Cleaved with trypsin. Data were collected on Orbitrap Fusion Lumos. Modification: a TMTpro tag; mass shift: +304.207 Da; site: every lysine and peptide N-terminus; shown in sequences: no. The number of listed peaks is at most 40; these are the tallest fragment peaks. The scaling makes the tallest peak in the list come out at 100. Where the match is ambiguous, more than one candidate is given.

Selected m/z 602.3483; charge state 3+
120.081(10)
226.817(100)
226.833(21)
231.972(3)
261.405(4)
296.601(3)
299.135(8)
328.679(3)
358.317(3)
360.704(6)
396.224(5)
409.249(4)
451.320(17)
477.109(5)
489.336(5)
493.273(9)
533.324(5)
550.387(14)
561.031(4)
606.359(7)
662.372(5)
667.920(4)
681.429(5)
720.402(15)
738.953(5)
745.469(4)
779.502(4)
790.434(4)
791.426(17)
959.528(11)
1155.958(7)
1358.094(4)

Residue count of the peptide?
11 residues in total.

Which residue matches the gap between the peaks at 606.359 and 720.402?
They sit 114.043 apart, and that matches asparagine (N) (residue mass 114.043).

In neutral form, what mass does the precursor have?
1804.023 Da = 3 × (m/z − 1.00728).

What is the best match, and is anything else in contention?
GMINAVSFMVK
Confidence in the match: 99%

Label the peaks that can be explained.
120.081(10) F immonium
226.817(100) unassigned
226.833(21) unassigned
231.972(3) unassigned
261.405(4) unassigned
296.601(3) unassigned
299.135(8) unassigned
328.679(3) unassigned
358.317(3) unassigned
360.704(6) unassigned
396.224(5) unassigned
409.249(4) unassigned
451.320(17) y1
477.109(5) unassigned
489.336(5) unassigned
493.273(9) b2
533.324(5) unassigned
550.387(14) y2
561.031(4) unassigned
606.359(7) b3
662.372(5) unassigned
667.920(4) unassigned
681.429(5) y3
720.402(15) b4
738.953(5) unassigned
745.469(4) unassigned
779.502(4) unassigned
790.434(4) unassigned
791.426(17) unassigned
959.528(11) b7-H2O
1155.958(7) unassigned
1358.094(4) unassigned